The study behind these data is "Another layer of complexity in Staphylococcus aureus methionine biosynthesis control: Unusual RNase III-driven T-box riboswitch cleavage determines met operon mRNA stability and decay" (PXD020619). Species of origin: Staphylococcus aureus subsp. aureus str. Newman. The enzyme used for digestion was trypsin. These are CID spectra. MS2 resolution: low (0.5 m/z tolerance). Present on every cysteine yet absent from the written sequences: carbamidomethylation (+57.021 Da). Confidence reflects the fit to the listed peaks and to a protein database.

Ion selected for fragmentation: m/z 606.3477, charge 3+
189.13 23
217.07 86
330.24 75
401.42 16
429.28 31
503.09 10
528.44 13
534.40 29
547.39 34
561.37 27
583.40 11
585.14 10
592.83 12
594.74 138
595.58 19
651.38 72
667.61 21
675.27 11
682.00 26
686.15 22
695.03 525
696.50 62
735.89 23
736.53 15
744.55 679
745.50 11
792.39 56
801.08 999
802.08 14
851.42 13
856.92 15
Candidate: SEIVSLNHQILDLLSK[Label:13C(6)15N(2)]
Match confidence: near certain, 99%
Modifications: a heavy SILAC label on K16
Molecular formula: C74[13C]6H137N19[15N]2O26
Calculated monoisotopic mass: 1816.0186 Da
Intensity explained: 89%
Source protein: DAHP synthetase-chorismate mutase (NWMN_1630, A0A0H3K927)
Matched peaks: 801.08: y(14)^2+, 744.55: y(13)^2+, 695.03: y(12)^2+, 594.74: y(10)^2+, 217.07: b(2), 330.24: b(3), 651.38: y(11)^2+, 696.50: y(6), 429.28: b(4), 534.40: y(14)^3+, 561.37: b(10)^2+, 189.13: a(2), 686.15: y(12)-H2O^2+